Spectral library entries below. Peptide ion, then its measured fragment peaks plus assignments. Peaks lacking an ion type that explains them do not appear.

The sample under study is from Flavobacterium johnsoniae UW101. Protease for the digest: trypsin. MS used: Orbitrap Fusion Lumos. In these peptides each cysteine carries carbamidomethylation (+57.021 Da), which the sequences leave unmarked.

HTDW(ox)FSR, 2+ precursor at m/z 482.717
m/z:110.071 | rel:100 | annotation:immonium H;
m/z:112.087 | rel:2 | annotation:immonium R-17;
m/z:120.080 | rel:4 | annotation:immonium F;
m/z:158.092 | rel:5 | annotation:y(1)-17;
m/z:175.119 | rel:12 | annotation:y(1);
m/z:211.119 | rel:5 | annotation:a(2);
m/z:239.114 | rel:17 | annotation:b(2);
m/z:245.124 | rel:3 | annotation:y(2)-17;
m/z:262.151 | rel:4 | annotation:y(2);
m/z:318.108 | rel:4 | annotation:internal-DW(ox);
m/z:336.131 | rel:2 | annotation:b(3)-18;
m/z:354.141 | rel:7 | annotation:b(3);
m/z:392.194 | rel:4 | annotation:y(3)-17;
m/z:409.219 | rel:11 | annotation:y(3);
m/z:419.155 | rel:2 | annotation:internal-TDW(ox);
m/z:473.712 | rel:19 | annotation:precursor-18^2+;
m/z:593.284 | rel:5 | annotation:y(4)-18;
m/z:611.294 | rel:30 | annotation:y(4);
m/z:709.295 | rel:2 | annotation:y(5)-17;
m/z:726.321 | rel:24 | annotation:y(5);
m/z:809.356 | rel:3 | annotation:y(6)-18;
m/z:827.368 | rel:41 | annotation:y(6)
Probability: 90%

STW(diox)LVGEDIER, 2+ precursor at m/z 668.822
m/z:159.092 | rel:7 | annotation:immonium W;
m/z:161.092 | rel:7 | annotation:a(2);
m/z:171.076 | rel:15 | annotation:b(2)-18;
m/z:175.119 | rel:12 | annotation:y(1);
m/z:189.087 | rel:11 | annotation:b(2);
m/z:287.136 | rel:4 | annotation:y(2)-17;
m/z:304.165 | rel:11 | annotation:y(2);
m/z:389.146 | rel:30 | annotation:b(3)-18;
m/z:407.156 | rel:33 | annotation:b(3);
m/z:417.246 | rel:12 | annotation:y(3);
m/z:520.240 | rel:9 | annotation:b(4);
m/z:532.272 | rel:14 | annotation:y(4);
m/z:718.337 | rel:100 | annotation:y(6);
m/z:817.405 | rel:71 | annotation:y(7);
m/z:930.490 | rel:26 | annotation:y(8);
m/z:1131.531 | rel:7 | annotation:y(9)-17;
m/z:1148.558 | rel:14 | annotation:y(9)
Probability: 90%